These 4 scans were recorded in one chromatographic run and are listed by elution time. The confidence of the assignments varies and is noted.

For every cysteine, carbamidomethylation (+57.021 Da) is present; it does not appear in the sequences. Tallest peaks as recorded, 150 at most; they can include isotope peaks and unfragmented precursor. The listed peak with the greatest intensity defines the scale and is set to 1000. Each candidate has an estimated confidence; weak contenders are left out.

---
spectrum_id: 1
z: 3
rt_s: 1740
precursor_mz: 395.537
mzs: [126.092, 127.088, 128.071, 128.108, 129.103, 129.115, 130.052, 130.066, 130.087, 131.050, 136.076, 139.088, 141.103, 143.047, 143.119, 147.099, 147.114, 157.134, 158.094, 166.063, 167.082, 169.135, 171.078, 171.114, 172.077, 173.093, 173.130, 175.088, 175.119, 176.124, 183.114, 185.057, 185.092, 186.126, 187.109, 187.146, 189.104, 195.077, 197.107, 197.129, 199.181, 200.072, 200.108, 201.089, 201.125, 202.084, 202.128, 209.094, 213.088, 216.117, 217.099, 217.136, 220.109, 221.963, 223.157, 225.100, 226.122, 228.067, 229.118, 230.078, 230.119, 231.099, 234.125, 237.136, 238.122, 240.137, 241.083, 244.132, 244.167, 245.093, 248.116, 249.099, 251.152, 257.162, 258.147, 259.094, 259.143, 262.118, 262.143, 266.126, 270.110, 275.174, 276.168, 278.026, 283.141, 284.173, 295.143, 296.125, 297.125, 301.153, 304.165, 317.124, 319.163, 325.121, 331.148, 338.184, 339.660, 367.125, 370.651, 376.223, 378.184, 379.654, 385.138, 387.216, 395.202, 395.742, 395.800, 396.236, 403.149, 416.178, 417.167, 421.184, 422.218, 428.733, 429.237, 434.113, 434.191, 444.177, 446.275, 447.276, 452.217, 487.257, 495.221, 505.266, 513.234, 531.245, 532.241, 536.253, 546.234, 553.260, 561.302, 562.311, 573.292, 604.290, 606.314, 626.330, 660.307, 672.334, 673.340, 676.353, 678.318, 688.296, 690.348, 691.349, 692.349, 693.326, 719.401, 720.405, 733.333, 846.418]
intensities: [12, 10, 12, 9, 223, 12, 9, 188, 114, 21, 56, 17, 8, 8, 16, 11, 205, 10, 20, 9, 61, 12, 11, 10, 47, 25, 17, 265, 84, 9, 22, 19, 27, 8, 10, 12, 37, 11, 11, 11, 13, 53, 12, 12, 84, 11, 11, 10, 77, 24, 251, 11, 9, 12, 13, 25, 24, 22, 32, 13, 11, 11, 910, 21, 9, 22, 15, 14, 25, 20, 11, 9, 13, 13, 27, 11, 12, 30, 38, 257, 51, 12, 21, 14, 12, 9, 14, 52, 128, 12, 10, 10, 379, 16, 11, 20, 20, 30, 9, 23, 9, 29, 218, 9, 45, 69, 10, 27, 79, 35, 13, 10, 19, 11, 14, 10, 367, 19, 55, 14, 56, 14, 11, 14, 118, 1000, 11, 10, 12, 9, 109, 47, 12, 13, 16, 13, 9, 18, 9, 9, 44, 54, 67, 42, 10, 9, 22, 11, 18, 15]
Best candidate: ISHLEEHYR at M+1 (50%)
What each peak is: 129.115 = immonium R | 136.076 = immonium Y | 158.094 = y1-NH3 | 173.130 = a2 | 175.119 = y1 | 176.124 = y1 M+1 | 183.114 = b2-H2O | 201.125 = b2 | 202.128 = b2 M+1 | 217.136 = b4-H2O 2+ | 238.122 = y3 2+ | 338.184 = b3 | 395.202 = prec 3+ | 604.290 = y4 | 733.333 = y5 | 846.418 = b7

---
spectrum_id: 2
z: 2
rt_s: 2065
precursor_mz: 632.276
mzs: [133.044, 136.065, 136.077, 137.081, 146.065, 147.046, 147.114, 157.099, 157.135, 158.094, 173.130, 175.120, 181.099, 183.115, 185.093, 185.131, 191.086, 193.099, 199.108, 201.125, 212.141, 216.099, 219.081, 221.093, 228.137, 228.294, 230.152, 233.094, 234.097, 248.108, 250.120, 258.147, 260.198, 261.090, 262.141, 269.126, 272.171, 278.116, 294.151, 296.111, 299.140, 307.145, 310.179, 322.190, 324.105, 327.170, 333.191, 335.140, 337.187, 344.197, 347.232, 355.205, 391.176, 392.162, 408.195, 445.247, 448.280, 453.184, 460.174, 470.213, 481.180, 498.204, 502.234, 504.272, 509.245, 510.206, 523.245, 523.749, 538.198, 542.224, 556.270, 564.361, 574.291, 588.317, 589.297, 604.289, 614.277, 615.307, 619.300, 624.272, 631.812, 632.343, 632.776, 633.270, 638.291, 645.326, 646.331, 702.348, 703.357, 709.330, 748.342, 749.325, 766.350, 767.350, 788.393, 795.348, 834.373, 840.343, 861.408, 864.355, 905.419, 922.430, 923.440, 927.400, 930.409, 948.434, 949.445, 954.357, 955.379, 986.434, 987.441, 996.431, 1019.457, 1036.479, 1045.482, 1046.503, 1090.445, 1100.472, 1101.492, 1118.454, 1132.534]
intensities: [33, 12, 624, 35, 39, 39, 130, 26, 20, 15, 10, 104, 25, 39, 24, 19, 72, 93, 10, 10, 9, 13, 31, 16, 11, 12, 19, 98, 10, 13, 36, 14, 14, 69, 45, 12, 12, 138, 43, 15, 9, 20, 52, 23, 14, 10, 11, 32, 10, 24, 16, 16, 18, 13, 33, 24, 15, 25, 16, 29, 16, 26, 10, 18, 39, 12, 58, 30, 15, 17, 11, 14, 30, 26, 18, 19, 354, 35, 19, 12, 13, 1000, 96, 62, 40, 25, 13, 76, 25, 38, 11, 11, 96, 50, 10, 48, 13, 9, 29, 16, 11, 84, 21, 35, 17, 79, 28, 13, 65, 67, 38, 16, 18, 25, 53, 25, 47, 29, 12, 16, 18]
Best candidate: no reliable match

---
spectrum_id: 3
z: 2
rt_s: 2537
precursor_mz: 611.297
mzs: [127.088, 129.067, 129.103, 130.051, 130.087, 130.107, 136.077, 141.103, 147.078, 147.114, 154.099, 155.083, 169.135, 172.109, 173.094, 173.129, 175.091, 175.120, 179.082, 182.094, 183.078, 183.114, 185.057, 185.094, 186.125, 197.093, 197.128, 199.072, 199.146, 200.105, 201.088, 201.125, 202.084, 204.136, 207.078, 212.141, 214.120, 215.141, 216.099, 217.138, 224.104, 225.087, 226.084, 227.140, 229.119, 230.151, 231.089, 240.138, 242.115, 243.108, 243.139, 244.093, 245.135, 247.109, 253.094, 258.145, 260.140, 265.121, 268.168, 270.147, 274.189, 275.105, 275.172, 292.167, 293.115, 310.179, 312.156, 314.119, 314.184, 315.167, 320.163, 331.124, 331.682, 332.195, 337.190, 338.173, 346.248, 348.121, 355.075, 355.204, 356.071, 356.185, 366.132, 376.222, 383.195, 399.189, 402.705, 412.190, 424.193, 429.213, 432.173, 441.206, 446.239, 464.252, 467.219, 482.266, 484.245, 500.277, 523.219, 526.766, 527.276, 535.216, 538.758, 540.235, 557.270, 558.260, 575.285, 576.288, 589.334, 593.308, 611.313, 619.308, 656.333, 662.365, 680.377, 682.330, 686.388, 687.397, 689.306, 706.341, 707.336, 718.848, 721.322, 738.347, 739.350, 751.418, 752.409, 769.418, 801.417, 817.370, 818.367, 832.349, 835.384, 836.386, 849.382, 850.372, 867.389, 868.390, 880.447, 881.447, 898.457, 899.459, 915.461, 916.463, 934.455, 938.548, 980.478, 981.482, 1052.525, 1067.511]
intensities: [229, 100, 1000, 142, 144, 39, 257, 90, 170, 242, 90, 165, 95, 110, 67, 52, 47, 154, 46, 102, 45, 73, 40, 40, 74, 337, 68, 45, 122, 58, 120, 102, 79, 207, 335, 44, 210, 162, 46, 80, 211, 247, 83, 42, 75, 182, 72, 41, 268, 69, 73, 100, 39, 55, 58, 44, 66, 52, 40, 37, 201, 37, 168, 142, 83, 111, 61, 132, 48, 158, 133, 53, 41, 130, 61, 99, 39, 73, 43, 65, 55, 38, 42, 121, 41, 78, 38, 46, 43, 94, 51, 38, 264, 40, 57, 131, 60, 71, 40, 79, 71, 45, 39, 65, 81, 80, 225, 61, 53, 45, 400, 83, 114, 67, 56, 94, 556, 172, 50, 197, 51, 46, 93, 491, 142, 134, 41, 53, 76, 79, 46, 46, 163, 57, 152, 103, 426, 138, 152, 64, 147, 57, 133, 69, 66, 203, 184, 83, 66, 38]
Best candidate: (+26.02)-QSLEYENQGK (90%)
Bond coverage: 9 of 9
What each peak is: 127.088 = a1 | 129.103 = y1-H2O | 130.087 = y1-NH3 | 130.107 = y1-H2O M+1 | 136.077 = immonium Y | 147.114 = y1 | 155.083 = b1 | 186.125 = y2-H2O | 204.136 = y2 | 214.120 = a2 | 224.104 = b2-H2O | 225.087 = b2-NH3 | 242.115 = b2 | 314.184 = y3-H2O | 315.167 = y3-NH3 | 332.195 = y3 | 337.190 = b3-H2O | 338.173 = b3-NH3 | 355.204 = b3 | 429.213 = y4-NH3 | 446.239 = y4 | 467.219 = b4-NH3 | 484.245 = b4 | 535.216 = internal YENQ | 557.270 = y5-H2O | 558.260 = y5-NH3 | 575.285 = y5 | 576.288 = y5 M+1 | 721.322 = y6-NH3 | 738.347 = y6 | 739.350 = y6 M+1 | 849.382 = y7-H2O | 850.372 = y7-NH3 | 867.389 = y7 | 868.390 = y7 M+1 | 980.478 = y8 | 981.482 = y8 M+1 | 1067.511 = y9

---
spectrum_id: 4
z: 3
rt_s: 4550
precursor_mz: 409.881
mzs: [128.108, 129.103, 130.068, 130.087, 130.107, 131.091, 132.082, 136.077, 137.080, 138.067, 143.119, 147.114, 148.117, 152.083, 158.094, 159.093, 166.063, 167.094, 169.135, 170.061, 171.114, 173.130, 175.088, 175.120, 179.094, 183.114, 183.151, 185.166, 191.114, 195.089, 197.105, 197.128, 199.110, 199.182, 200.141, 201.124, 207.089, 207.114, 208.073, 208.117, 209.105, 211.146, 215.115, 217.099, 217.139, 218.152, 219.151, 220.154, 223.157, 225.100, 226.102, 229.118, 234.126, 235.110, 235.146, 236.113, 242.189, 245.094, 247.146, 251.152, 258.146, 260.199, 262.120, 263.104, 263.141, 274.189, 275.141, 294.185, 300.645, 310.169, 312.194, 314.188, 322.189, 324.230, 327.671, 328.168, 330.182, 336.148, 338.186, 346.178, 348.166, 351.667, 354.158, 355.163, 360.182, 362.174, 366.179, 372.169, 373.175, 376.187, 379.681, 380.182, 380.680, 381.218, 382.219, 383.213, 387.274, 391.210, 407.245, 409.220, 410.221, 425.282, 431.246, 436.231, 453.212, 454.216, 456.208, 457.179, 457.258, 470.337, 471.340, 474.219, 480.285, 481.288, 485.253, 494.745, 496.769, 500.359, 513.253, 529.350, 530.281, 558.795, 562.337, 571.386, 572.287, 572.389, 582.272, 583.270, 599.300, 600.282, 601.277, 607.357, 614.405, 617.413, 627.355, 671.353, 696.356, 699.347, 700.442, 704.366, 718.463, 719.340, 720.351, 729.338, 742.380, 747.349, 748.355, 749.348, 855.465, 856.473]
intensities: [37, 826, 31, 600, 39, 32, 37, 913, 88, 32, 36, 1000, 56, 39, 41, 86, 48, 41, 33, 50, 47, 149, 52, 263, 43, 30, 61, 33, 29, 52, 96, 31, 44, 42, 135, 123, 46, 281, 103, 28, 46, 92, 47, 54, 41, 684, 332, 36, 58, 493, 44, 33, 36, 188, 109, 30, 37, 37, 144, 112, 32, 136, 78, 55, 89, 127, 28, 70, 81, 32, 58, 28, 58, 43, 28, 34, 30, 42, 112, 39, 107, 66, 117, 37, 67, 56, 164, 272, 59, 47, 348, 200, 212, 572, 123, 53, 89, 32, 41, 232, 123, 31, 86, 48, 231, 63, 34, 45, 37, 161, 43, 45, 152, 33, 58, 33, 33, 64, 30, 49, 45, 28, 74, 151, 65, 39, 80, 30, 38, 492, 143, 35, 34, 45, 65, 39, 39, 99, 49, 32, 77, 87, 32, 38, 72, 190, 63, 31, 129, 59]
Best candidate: FSHLDFVYAK at M+1 (99%)
Bond coverage: 8 of 9
What each peak is: 129.103 = y1-H2O | 130.087 = y1-NH3 | 130.107 = y1-H2O M+1 | 131.091 = y1-NH3 M+1 | 136.077 = immonium Y | 137.080 = immonium Y M+1 | 147.114 = y1 | 148.117 = y1 M+1 | 191.114 = y3 2+ | 197.105 = internal SH-CO | 200.141 = y2-H2O | 201.124 = y2-NH3 | 207.089 = internal SH-H2O | 207.114 = a2 | 208.117 = a2 M+1 | 217.099 = b2-H2O | 218.152 = y2 | 219.151 = internal FV-CO | 220.154 = internal FV-CO M+1 | 223.157 = internal HL-CO | 225.100 = internal SH | 226.102 = internal SH M+1 | 229.118 = internal LD | 234.126 = b4-H2O 2+ | 235.110 = b2 | 235.146 = internal VY-CO | 236.113 = b2 M+1 | 247.146 = internal FV | 251.152 = internal HL | 263.104 = internal DF | 263.141 = internal VY | 300.645 = b5 2+ | 338.186 = internal SHL | 354.158 = b3-H2O | 355.163 = b3-H2O M+1 | 362.174 = internal DFV | 366.179 = internal HLD | 372.169 = b3 | 373.175 = b3 M+1 | 376.187 = internal LDF | 381.218 = y3 | 382.219 = y3 M+1 | 453.212 = internal SHLD | 454.216 = internal SHLD M+1 | 457.258 = a4 | 480.285 = y4 | 481.288 = y4 M+1 | 485.253 = b4 | 496.769 = y8 2+ | 513.253 = internal HLDF | 572.287 = a5 | 582.272 = b5-H2O | 583.270 = b5-H2O M+1 | 600.282 = b5 | 627.355 = y5 | 729.338 = b6-H2O | 742.380 = y6 | 747.349 = b6 | 748.355 = b6 M+1 | 855.465 = y7 | 856.473 = y7 M+1

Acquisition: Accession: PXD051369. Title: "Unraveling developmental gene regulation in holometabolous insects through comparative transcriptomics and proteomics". Organism(s): Bombyx mori. The sample: material: whole animal; time: egg, freshly laid (white); stage: egg. Protein digestion was performed with trypsin. The mass spectrometer used was Orbitrap Exploris 480, with HCD as the fragmentation method.